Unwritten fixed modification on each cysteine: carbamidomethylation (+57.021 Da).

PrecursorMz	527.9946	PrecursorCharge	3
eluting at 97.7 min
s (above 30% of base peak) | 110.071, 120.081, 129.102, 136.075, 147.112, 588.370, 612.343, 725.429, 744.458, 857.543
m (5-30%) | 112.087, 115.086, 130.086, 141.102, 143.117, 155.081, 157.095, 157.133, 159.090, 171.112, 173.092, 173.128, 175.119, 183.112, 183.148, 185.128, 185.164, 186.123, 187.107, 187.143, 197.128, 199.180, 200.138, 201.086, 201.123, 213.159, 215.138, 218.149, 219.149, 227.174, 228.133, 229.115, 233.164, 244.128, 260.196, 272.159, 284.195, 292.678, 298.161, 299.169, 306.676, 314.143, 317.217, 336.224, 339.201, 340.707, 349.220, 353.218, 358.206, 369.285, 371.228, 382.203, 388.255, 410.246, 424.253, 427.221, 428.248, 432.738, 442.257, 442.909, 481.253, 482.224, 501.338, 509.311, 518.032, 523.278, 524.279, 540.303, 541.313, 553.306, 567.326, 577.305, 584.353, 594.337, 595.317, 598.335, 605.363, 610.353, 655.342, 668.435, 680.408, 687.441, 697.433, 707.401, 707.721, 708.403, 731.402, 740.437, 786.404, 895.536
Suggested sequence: GKLGANAILGVSLAVAK (confidence 0.99)
PTMs: none | Precursor error: +0.4 ppm | Share of listed intensity explained: 61% | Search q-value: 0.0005 | Observed mass: 1580.962 Da
Annotation:
| m/z | ion |
|---|---|
| 147.11 | y1 |
| 218.15 | y2 |
| 317.22 | y3 |
| 388.26 | y4 |
| 501.34 | y5 |
| 588.37 | y6 |
| 687.44 | y7 |
| 744.46 | y8 |
| 857.54 | y9 |
| 186.12 | b2 |
| 612.34 | b7 |
| 306.68 | b7++ |
| 725.43 | b8 |
| 895.54 | b10 |
| 129.10 | y1-H2O |
| 130.09 | y1-NH3 |
| 200.14 | y2-H2O |
| 201.12 | y2-NH3 |
| 371.23 | y4-NH3 |
| 605.36 | y13-NH3++ |
| 141.10 | b3-H2O++ |
| 339.20 | b4-NH3 |
| 524.28 | b6-NH3 |
| 594.34 | b7-H2O |
| 595.32 | b7-NH3 |
| 298.16 | b7-NH3++ |
| 708.40 | b8-NH3 |
| 584.35 | a7 |
| 697.43 | a8 |
| 143.12 | internal LG-CO |
| 157.10 | internal GV |
| 157.13 | internal AI-CO |
| 171.11 | internal LG |
| 185.13 | internal AI |
| 187.11 | internal VS |
| 199.18 | internal IL-CO |
| 227.17 | internal IL |
| 244.13 | internal GVS |
| 272.16 | internal SLA |
| 284.20 | internal ILG |
| 299.17 | internal NAI |
| 314.14 | internal GANA |

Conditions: The peptides come from proteins digested with trypsin. How were the spectra acquired? On Q Exactive Plus, using HCD.